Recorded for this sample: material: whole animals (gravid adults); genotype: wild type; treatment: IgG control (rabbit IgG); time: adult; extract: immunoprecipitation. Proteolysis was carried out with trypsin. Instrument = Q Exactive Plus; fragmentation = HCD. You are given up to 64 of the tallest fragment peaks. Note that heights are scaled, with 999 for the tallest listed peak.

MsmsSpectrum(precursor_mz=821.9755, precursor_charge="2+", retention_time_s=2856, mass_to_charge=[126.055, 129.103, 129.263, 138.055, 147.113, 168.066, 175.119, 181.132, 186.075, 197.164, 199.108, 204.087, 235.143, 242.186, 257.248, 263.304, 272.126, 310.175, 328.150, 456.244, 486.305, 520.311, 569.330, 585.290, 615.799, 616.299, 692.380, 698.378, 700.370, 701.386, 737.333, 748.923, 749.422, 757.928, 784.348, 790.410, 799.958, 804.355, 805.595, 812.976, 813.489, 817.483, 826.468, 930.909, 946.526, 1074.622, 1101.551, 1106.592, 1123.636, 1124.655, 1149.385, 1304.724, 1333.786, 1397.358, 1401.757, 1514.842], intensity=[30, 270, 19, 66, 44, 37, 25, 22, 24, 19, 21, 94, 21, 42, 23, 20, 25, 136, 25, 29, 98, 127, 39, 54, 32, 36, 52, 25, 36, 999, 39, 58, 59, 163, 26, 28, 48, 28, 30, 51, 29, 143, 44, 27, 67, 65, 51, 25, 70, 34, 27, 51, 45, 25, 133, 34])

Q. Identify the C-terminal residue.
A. Lysine, i.e. K.

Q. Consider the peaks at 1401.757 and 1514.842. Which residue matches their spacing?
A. Delta = 113.085; match: leucine or isoleucine (L/I) (residue mass 113.084).

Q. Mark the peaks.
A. 129.103 y(1)-H2O | 147.113 y(1) | 199.108 internal PT | 242.186 b(2) | 310.175 y(2) | 328.150 internal PTE | 456.244 internal PTEK | 520.311 y(4) | 569.330 b(5) | 585.290 internal PTEKE | 692.380 y(12)-H2O++ | 701.386 y(12)++ | 748.923 b(13)++ | 749.422 b(13)++ M+1 | 757.928 y(13)++ | 812.976 parent-H2O++ | 817.483 y(7) | 826.468 b(7) | 946.526 y(8) | 1074.622 y(9) | 1123.636 b(10) | 1333.786 b(12) | 1401.757 y(12) | 1514.842 y(13)

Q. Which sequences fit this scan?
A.
1. KLPTEKEPVTPIYK [secure, 99%]

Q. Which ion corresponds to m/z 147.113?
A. The m/z 147.113 peak is y(1), meaning the last residue (K), charge 1+.

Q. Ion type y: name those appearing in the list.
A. y1, y2, y4, y7, y8, y9, y12 and y13.